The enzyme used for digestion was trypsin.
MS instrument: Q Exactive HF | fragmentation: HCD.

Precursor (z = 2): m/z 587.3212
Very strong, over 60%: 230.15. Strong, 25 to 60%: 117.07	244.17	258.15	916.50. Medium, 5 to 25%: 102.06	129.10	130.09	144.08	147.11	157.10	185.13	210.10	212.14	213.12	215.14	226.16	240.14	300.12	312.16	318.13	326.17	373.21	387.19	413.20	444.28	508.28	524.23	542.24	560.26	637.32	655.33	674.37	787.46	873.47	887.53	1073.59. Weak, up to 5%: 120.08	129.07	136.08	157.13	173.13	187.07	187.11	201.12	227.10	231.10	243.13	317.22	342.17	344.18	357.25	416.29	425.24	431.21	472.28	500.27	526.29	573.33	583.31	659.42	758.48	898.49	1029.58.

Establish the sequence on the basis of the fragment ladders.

Taking the precursor at m/z 587.3212 with its charge of 2+, we get a neutral mass of 1172.628 Da.

Stepping through the y ions from the C-terminus, beginning from water plus a proton (19.018):
y1 147.11: +128.09 = K
y2 244.17: +97.06 = P
y3 357.25: +113.08 = L/I
y4 444.28: +87.03 = S
y5 573.33: +129.05 = E
y6 674.37: +101.04 = T
y7 787.46: +113.09 = L/I
y8 916.50: +129.04 = E
y9 1029.58: +113.08 = L/I
Last y -> MH+ (whole peptide): 144.06 = S with the terminal +57.02

With a proton (1.007) as the starting point, the b ladder from the N-terminus reads:
b2 258.15: +257.14 = a gap consistent with E + K, or R + T
b3 387.19: +129.04 = E
b4 500.27: +113.08 = L/I

The matched sequence, [Carbamidomethyl]-SLELTESIPK, has a theoretical mass of 1172.629 Da. Caveat: nothing in these steps tells L from I.

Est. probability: 0.85
Peak labels: 147.11 y1, 244.17 y2, 357.25 y3, 444.28 y4, 573.33 y5, 674.37 y6, 787.46 y7, 916.50 y8, 1029.58 y9, 258.15 b2, 387.19 b3, 500.27 b4, 129.10 y1-H2O, 130.09 y1-NH3, 226.16 y2-H2O, 898.49 y8-H2O, 240.14 b2-H2O, 583.31 b5-H2O, 117.07 a1, 230.15 a2, 472.28 a4, 173.13 internal SI-CO, 201.12 internal SI, 215.14 internal LT, 231.10 internal TE, 243.13 internal LE, 300.12 internal TES-H2O, 318.13 internal TES, 326.17 internal ELT-H2O, 344.18 internal ELT, 431.21 internal LTES, 102.06 Imm-E